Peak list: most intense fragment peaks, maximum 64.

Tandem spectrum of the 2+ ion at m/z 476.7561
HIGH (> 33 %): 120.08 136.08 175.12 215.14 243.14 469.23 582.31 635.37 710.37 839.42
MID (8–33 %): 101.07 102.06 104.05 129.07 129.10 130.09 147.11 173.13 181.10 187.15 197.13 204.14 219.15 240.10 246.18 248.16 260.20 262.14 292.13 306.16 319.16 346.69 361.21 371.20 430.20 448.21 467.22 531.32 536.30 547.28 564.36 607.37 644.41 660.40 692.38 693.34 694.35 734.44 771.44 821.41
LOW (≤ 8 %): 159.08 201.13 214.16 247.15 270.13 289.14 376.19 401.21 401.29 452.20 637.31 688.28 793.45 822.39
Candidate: LEQIYMR
Confidence in the match: 99%
Molecular formula: C42H69N11O12S
Error: +13.5 ppm
Cleavages seen: 6 of 6
Precursor neutral mass: 951.498 Da
Fragment assignments:
immonium Q 101.07
immonium E 102.06
immonium M 104.05
immonium Y 136.08
y1 175.12
a2 215.14
b2 243.14
y2-NH3 289.14
y2 306.16
b3 371.20
y3-NH3 452.20
y3 469.23
y4 582.31
y5-NH3 693.34
y5 710.37
y6-H2O 821.41
y6-NH3 822.39
y6 839.42

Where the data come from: The sample: material: bacterial cells; medium: meat simulation medium; time: exponential growth phase. The proteins were cleaved with trypsin. Recorded with HCD fragmentation (instrument: Q Exactive HF-X).